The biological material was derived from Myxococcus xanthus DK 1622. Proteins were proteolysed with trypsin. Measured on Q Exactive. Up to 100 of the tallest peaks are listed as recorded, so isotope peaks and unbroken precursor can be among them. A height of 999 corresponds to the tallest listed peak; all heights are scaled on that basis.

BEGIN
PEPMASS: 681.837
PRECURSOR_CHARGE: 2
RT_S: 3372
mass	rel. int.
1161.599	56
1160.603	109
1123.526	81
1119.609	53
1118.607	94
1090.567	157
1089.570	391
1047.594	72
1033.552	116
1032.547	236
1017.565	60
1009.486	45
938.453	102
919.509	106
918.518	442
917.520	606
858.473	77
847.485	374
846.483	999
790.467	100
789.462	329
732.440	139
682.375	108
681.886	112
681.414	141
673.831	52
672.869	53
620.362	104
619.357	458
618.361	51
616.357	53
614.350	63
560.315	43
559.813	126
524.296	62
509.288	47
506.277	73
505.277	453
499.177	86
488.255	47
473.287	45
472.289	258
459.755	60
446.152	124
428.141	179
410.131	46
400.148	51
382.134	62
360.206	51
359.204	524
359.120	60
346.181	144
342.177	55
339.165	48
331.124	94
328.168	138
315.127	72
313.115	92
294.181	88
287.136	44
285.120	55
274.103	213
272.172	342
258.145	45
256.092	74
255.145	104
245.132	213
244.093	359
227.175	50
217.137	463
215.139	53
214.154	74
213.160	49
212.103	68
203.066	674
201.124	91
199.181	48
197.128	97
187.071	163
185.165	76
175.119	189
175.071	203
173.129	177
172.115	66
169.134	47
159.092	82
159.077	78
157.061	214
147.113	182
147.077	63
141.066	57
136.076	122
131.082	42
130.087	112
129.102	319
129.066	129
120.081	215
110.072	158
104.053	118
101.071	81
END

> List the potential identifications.
SDAGDAGGLFLSPR
How sure: 0.99

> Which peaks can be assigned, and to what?
  175.119 y1
  272.172 y2
  359.204 y3
  472.289 y4
  619.357 y5
  732.440 y6
  789.462 y7
  846.483 y8
  917.520 y9
  1032.547 y10
  1089.570 y11
  1160.603 y12
  203.066 b2
  274.103 b3
  331.124 b4
  446.152 b5
  255.145 y2-NH3
  342.177 y3-NH3
  256.092 b3-H2O
  313.115 b4-H2O
  428.141 b5-H2O
  499.177 b6-H2O
  175.071 a2
  101.071 int(AG-CO)
  129.066 int(AG)
  159.077 int(DA-CO)
  173.129 int(LS-CO)
  187.071 int(DA)
  201.124 int(LS)
  244.093 int(DAG)
  359.120 int(DAGD)
  120.081 Imm-F
  360.206 y3 iso1
  620.362 y5 iso1
  790.467 y7 iso1
  847.485 y8 iso1
  918.518 y9 iso1
  1033.552 y10 iso1
  1090.567 y11 iso1
  1161.599 y12 iso1
Probable co-eluting peptide: MLTVGDKIPNFK [z=2] - y1 147.113, b2 245.132, y2 294.181, b3 346.181, y4 505.277, y5 618.361, b8 858.473